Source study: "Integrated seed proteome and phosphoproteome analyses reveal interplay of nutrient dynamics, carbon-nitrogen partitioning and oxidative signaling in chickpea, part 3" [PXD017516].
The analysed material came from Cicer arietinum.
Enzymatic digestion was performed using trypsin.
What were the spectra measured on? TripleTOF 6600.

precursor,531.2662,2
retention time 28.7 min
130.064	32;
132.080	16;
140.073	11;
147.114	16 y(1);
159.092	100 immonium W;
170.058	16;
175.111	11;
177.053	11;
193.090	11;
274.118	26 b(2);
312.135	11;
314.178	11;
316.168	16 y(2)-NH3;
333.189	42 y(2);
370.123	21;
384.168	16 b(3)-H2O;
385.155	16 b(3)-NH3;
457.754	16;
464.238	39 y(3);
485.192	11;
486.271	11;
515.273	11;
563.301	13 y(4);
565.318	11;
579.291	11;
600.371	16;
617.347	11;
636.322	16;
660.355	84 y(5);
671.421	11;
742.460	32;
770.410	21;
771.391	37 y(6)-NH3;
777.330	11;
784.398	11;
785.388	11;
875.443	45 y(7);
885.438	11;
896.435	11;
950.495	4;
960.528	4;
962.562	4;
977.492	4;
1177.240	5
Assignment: WSQPVMWK
Assignment confidence: 99%
Modifications: none | Calculated mass: 1060.5164 Da | Mass error: +1.3 ppm | Backbone bonds with an ion: 7 of 7 | Taxon: Cicer arietinum | Measured neutral mass: 1060.518 Da | Order not shown by the fragments: none